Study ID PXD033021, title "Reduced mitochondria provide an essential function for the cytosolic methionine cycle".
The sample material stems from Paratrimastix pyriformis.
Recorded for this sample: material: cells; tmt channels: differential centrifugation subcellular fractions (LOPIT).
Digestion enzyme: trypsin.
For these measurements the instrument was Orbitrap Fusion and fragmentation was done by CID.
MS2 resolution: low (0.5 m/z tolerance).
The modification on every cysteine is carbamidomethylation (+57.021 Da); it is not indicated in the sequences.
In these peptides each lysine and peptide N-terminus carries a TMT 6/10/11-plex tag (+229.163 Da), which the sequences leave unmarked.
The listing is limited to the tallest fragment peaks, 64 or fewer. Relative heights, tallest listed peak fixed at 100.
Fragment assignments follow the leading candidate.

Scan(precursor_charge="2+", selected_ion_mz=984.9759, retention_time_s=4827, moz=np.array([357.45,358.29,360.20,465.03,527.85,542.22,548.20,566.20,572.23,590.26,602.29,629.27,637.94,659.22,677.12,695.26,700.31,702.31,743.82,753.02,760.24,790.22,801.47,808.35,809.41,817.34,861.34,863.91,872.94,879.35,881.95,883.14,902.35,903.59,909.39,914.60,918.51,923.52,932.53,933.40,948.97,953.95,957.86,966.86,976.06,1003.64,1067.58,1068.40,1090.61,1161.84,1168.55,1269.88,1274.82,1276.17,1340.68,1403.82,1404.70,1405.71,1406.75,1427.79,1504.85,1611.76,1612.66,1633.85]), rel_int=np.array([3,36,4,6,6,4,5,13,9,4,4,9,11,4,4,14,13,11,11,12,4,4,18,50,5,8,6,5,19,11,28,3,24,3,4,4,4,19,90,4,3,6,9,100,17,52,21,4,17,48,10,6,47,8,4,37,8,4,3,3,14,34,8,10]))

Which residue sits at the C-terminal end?
That is serine (S).

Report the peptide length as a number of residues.
Residues: 17.

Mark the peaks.
465.03 y4+, 566.20 y5+ +T, 695.26 y6+ +E, 808.35 y7+ +L, 879.35 y8+ +A, 966.86 y9+ +S, 1067.58 y10+ +T, 1168.55 y11+ +T, 1340.68 y13+ +AT, 1427.79 y14+ +S, 1611.76 y16+ +PS, 358.29 b1+ +Q, 542.22 b3+ +PS, 629.27 b4+ +S, 700.31 b5+ +A, 801.47 b6+ +T, 902.35 b7+ +T, 1003.64 b8+ +T, 1090.61 b9+ +S, 1161.84 b10+ +A, 1274.82 b11+ +L, 1403.82 b12+ +E, 1504.85 b13+ +T, 1633.85 b14+ +E, 548.20 y5-H2O+, 861.34 y8-H2O+, 976.06 parent-H2O++, 809.41 y7+ 13C, 1068.40 y10+ 13C, 1404.70 b12+ 13C, 1612.66 y16+ 13C

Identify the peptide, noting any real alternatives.
* QPSSATTTSALETEETS (0.99)

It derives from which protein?
Bud site selection protein 20 (PAPYR_6102, A0ABQ8UG92), residues 113 to 129.